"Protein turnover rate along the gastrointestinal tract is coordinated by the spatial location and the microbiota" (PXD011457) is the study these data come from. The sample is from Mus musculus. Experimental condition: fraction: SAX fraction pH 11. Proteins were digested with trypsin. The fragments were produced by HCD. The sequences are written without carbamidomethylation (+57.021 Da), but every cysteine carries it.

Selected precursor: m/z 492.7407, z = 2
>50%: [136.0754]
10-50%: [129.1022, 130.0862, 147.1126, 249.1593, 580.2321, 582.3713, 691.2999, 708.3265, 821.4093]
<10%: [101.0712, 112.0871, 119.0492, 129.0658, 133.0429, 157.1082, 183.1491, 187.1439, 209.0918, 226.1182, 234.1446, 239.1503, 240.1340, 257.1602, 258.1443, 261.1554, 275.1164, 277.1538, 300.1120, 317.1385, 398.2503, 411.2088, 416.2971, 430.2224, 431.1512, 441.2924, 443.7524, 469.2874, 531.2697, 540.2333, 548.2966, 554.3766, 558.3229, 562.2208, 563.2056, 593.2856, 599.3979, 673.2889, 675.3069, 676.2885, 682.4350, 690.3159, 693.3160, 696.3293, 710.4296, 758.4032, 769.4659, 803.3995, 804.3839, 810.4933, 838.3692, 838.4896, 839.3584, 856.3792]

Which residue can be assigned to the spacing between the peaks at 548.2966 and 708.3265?
Gap 160.0299: cysteine (C) with carbamidomethylation, residue mass 160.0306.

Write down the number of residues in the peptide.
Residue count: 7.

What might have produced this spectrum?
- YLCRMNK, high, 99%

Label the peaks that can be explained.
ion	m/z
R-NH3 immonium	112.0871
y1-H2O	129.1022
y1-NH3	130.0862
C(cam) immonium	133.0429
Y immonium	136.0754
y1	147.1126
a2	249.1593
y2	261.1554
b2	277.1538
int. CR	317.1385
y6 2+	411.2088
int. LCR	430.2224
y4-NH3	531.2697
y4	548.2966
int. CRMN	562.2208
b4	593.2856
y5-NH3	691.2999
y5	708.3265
y6-NH3	804.3839
y6	821.4093
b6	838.3692

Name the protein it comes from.
Polymeric immunoglobulin receptor (Pigr, O70570), residues 269 to 275.

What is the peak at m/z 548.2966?
m/z 548.2966 corresponds to y4, i.e. the last 4 residues (RMNK), charge 1+.

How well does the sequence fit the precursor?
With a calculated m/z of 492.7413, the error comes to -1.3 ppm.